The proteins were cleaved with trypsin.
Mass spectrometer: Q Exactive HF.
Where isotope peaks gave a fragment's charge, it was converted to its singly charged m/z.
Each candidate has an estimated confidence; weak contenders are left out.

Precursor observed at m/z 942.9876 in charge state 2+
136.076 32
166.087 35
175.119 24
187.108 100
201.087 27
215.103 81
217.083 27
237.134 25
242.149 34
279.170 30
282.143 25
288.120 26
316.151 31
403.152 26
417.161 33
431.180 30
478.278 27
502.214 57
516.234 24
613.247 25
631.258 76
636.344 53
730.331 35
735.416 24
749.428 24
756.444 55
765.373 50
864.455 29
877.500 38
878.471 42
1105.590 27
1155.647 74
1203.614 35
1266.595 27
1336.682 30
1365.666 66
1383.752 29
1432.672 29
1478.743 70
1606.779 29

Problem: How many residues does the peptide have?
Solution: 17 residues in total.

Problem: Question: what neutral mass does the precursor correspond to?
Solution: By the relation M = (m/z − 1.00728) × 2, M is 1883.961 Da.

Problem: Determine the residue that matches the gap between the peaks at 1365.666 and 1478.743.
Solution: Delta = 113.077; match: leucine or isoleucine (L/I) (residue mass 113.084).

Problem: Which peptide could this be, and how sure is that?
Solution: DVTDAEVTQAVHVLQLF
Confidence: 99%

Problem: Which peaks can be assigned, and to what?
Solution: 166.087 is y1 | 187.108 is a2 | 201.087 is AE internal | 215.103 is b2 | 217.083 is TD internal | 237.134 is VH internal | 242.149 is LQ internal | 279.170 is y2 | 288.120 is TDA internal | 316.151 is b3 | 417.161 is TDAE internal | 431.180 is b4 | 478.278 is HVLQ internal | 502.214 is b5 | 613.247 is b6-H2O | 631.258 is b6 | 730.331 is b7 | 756.444 is y6 | 1155.647 is y10 | 1266.595 is b12 | 1365.666 is b13 | 1383.752 is y12 | 1478.743 is b14 | 1606.779 is b15